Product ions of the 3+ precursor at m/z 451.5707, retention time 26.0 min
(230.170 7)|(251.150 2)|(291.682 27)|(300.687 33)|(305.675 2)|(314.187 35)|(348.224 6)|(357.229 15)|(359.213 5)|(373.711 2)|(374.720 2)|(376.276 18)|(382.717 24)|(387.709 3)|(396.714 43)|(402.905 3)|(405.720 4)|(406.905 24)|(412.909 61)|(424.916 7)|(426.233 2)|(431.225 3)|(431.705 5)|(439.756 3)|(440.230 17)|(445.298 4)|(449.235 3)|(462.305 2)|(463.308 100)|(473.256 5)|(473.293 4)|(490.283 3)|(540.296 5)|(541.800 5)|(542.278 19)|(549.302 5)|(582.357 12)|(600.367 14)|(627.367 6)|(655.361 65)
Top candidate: (tmt)-ENS(ph)LHSK(tmt), probability 99%
PTMs: a TMT 6/10/11-plex tag on the N-terminus, phosphorylation on S3 and a TMT 6/10/11-plex tag on K7; Mass error: -0.0 ppm; Bonds covered: 6 of 6; Protein match: Autophagy-related protein 23, putative (PF3D7_1126700, Q8II97); Position in protein: 690-696; Precursor neutral mass: 1351.690 Da; Stretches of unproven order: none
Peak labels:
* 230.170 = cleaved tag
* 251.150 = int. LH
* 291.682 = y3-H2O^2
* 300.687 = y3^2
* 348.224 = y4-H2O^2
* 357.229 = y4^2
* 359.213 = b1
* 376.276 = y1
* 396.714 = b5-H3PO4^2
* 440.230 = b6-H3PO4^2
* 445.298 = y2-H2O
* 463.308 = y2
* 473.256 = b2
* 542.278 = b3-H3PO4
* 582.357 = y3-H2O
* 600.367 = y3
* 655.361 = b4-H3PO4

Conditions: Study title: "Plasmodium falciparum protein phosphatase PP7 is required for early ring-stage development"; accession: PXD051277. Organism: Plasmodium falciparum 3D7. Conditions of this sample: strain: 3D7 DiCre PP7-HA:loxP; material: schizonts (saponin-lysed parasite pellet); medium: RPMI 1640 with Albumax II in human erythrocytes; extract: SMOAC phosphopeptide enrichment, basic reversed-phase fractionation; tmt channels: vehicle (DMSO) vs rapamycin-induced PP7 disruption, 5 each; fraction: fraction 4. Digested with trypsin. The fragmentation method was CID, and the measurements were made on Orbitrap Eclipse.